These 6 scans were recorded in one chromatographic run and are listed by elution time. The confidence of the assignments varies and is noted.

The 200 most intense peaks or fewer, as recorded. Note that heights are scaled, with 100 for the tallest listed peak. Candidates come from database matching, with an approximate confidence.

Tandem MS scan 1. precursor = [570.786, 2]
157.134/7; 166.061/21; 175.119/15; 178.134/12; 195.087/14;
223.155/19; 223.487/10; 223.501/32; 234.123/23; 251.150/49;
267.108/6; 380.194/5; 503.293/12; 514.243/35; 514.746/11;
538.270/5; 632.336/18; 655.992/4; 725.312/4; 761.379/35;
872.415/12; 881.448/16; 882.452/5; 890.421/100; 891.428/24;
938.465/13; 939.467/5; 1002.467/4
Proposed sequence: none found

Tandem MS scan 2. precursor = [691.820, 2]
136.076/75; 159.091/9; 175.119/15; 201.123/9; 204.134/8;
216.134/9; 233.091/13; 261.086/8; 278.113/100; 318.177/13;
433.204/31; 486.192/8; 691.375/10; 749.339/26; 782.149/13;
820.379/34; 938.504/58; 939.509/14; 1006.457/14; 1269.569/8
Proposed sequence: YNVWASTQN(deam)GNK (98%)
Modified residues: deamidation on N9
Interpreted peaks: 318.177 y3 | 433.204 y4 | 749.339 y7 | 820.379 y8 | 1006.457 y9 | 278.113 b2 | 261.086 b2-NH3 | 136.076 imm Y | 159.091 imm W

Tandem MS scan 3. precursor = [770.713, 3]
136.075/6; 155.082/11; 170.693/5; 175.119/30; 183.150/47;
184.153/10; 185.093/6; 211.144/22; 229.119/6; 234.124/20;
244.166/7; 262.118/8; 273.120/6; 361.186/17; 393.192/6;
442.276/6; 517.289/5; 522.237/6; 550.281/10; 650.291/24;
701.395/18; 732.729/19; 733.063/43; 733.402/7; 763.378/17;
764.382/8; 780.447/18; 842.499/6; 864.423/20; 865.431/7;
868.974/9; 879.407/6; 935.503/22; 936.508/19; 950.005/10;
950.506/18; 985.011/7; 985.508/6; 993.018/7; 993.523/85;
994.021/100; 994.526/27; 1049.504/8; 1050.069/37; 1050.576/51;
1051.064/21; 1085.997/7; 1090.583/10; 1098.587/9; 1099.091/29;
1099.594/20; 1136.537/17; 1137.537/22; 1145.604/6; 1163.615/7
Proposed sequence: NFVGQATTSPGISGQTIQESMR picked at isotope +1 (90%)
Modified residues: none
Interpreted peaks: 175.119 y1 | 393.192 y3 | 522.237 y4 | 650.291 y5 | 763.378 y6 | 864.423 y7 | 1049.504 y9 | 1136.537 y10 | 262.118 b2 | 361.186 b3 | 234.124 a2 | 273.120 internal-SGQ | 764.382 y6 iso1 | 865.431 y7 iso1 | 1137.537 y10 iso1

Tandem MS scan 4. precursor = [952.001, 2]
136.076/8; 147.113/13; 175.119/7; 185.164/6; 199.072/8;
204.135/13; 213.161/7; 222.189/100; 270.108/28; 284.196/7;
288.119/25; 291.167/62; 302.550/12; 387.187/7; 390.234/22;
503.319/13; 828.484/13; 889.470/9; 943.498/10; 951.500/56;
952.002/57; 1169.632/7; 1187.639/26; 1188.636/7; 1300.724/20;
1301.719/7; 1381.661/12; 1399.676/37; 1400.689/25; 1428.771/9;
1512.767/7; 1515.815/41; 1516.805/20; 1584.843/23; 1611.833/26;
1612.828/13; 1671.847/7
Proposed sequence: ESAVSQLNALRDDIVSGK picked at isotope +1 (99%)
Modified residues: none
Interpreted peaks: 147.113 y1 | 204.135 y2 | 291.167 y3 | 390.234 y4 | 503.319 y5 | 889.470 y8 | 1187.639 y11 | 1300.724 y12 | 1428.771 y13 | 1515.815 y14 | 288.119 b3 | 387.187 b4 | 1169.632 b11 | 1399.676 b13 | 1512.767 b14 | 1611.833 b15 | 199.072 b2-H2O | 270.108 b3-H2O | 1381.661 b13-H2O | 951.500 precursor^2+ | 185.164 internal-IV-CO | 213.161 internal-IV | 952.002 precursor^2+ iso1 | 1188.636 y11 iso1 | 1301.719 y12 iso1 | 1400.689 b13 iso1 | 1516.805 y14 iso1 | 1612.828 b15 iso1

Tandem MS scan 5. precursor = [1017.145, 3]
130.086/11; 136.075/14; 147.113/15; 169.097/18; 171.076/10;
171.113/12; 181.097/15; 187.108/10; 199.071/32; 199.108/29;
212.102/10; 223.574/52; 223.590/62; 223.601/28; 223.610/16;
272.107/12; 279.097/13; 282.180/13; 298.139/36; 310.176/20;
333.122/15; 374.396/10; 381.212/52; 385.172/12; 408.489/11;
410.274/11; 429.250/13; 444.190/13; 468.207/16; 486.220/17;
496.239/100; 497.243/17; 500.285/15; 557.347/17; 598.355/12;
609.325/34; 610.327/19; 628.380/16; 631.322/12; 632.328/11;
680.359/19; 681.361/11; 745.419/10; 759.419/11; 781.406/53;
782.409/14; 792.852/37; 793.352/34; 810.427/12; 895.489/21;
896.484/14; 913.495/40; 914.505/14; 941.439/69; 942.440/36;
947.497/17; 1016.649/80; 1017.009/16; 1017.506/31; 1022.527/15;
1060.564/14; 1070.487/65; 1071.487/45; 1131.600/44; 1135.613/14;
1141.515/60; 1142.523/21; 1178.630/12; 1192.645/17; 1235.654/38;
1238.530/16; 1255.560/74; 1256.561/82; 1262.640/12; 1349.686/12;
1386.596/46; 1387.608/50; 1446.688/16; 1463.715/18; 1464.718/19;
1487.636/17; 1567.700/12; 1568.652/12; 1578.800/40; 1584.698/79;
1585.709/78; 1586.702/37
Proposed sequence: ESVSTKPAIFAMSNPTMNAEC(cam)TAIDAYK picked at isotope +2 (99%)
Modified residues: carbamidomethylation on C21
Interpreted peaks: 147.113 y1 | 310.176 y2 | 381.212 y3 | 496.239 y4 | 609.325 y5 | 680.359 y6 | 781.406 y7 | 941.439 y8 | 1070.487 y9 | 1141.515 y10 | 1255.560 y11 | 1386.596 y12 | 1487.636 y13 | 1584.698 y14 | 792.852 y14^2+ | 913.495 b9 | 1060.564 b10 | 1131.600 b11 | 1262.640 b12 | 1463.715 b14 | 130.086 y1-NH3 | 1238.530 y11-NH3 | 199.071 b2-H2O | 298.139 b3-H2O | 385.172 b4-H2O | 486.220 b5-H2O | 895.489 b9-H2O | 1446.688 b14-NH3 | 169.097 internal-PA | 171.113 internal-PT-CO | 181.097 internal-PT-H2O | 187.108 internal-SV | 199.108 internal-PT | 212.102 internal-NP | 282.180 internal-PAI | 333.122 internal-MSN | 410.274 internal-KPAI | 429.250 internal-PAIF | 444.190 internal-NPTM | 500.285 internal-PAIFA | 631.322 internal-PAIFAM | 136.075 imm Y | 497.243 y4 iso1 | 610.327 y5 iso1 | 632.328 internal-PAIFAM iso1 | 681.361 y6 iso1 | 782.409 y7 iso1 | 793.352 y14^2+ iso1 | 896.484 b9-H2O iso1 | 914.505 b9 iso1 | 942.440 y8 iso1 | 1071.487 y9 iso1 | 1142.523 y10 iso1 | 1256.561 y11 iso1 | 1387.608 y12 iso1 | 1464.718 b14 iso1 | 1585.709 y14 iso1 | 1586.702 y14 iso2

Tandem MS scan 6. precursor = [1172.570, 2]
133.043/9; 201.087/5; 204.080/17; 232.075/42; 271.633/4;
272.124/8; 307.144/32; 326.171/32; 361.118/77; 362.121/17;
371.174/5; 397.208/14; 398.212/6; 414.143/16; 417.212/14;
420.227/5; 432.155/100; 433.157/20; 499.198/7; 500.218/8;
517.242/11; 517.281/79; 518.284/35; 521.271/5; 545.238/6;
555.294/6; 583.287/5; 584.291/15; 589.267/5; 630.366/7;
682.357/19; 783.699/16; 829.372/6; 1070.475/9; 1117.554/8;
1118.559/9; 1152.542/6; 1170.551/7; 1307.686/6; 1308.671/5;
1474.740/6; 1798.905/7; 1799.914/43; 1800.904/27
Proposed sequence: C(cam)AEAIPLDAWVSADDVIPLC(cam)K picked at isotope +1 (90%)
Modified residues: carbamidomethylation on C1 and carbamidomethylation on C20
Interpreted peaks: 307.144 y2 | 420.227 y3 | 517.281 y4 | 630.366 y5 | 1117.554 y10 | 1798.905 y16 | 232.075 b2 | 361.118 b3 | 432.155 b4 | 545.238 b5 | 414.143 b4-H2O | 133.043 a1 | 204.080 a2 | 517.242 a5 | 201.087 internal-AE | 272.124 internal-AEA | 326.171 internal-PLD | 371.174 internal-PLC(cam) | 397.208 internal-PLDA | 583.287 internal-PLDAW | 682.357 internal-PLDAWV | 362.121 b3 iso1 | 398.212 internal-PLDA iso1 | 433.157 b4 iso1 | 518.284 y4 iso1 | 584.291 internal-PLDAW iso1 | 1118.559 y10 iso1 | 1799.914 y16 iso1 | 1800.904 y16 iso2

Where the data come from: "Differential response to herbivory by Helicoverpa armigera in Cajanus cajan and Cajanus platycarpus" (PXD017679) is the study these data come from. Sample source (organism): Cajanus cajan. Leaf proteomes of pod borer susceptible Cajanus cajan and resistant wild relative Cajanus platycarpus are compared after Helicoverpa armigera herbivory. The design likely includes control and herbivore-fed leaves at time points such as 96 h. Sample details: material: leaf. Proteins were cut into peptides with trypsin. The mass spectrometer was Q Exactive HF.